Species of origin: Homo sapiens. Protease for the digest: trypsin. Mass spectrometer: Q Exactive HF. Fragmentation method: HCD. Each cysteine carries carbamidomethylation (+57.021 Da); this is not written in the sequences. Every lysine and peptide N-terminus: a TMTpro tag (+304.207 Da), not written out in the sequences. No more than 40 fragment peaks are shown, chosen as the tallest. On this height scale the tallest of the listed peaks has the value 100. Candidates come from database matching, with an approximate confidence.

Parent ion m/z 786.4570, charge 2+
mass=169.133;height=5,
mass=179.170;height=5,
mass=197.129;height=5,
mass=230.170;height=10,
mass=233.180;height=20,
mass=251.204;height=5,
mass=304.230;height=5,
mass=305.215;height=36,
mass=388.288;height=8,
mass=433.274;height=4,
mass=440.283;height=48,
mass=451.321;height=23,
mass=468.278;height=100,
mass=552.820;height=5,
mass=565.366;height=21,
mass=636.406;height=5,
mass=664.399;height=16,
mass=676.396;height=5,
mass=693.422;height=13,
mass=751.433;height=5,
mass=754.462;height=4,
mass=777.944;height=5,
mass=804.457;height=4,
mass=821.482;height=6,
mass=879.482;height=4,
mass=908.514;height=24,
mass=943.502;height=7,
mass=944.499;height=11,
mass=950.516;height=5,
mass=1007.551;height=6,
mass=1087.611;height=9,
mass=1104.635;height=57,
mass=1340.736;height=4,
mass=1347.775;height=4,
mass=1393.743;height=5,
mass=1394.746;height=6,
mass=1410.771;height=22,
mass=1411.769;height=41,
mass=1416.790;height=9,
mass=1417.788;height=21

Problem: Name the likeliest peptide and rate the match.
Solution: YPVSQQNK
Confidence: 0.99
Other possibilities: none in contention

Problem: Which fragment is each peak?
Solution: 169.133 internal PV-CO, 197.129 internal PV, 305.215 tag ion, 440.283 a1, 451.321 y1, 468.278 b1, 552.820 y7++, 565.366 y2, 636.406 a3, 664.399 b3, 676.396 y3-NH3, 693.422 y3, 751.433 b4, 777.944 prec-NH3++, 804.457 y4-NH3, 821.482 y4, 879.482 b5, 908.514 y5, 1007.551 b6, 1087.611 y7-NH3, 1104.635 y7

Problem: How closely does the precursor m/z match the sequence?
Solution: A theoretical m/z of 786.4555 puts the error at +1.9 ppm.

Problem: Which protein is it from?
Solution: Tyrosine-protein kinase BTK (BTK, Q06187), residues 375 to 382.

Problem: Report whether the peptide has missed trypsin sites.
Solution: Missed cleavages: none.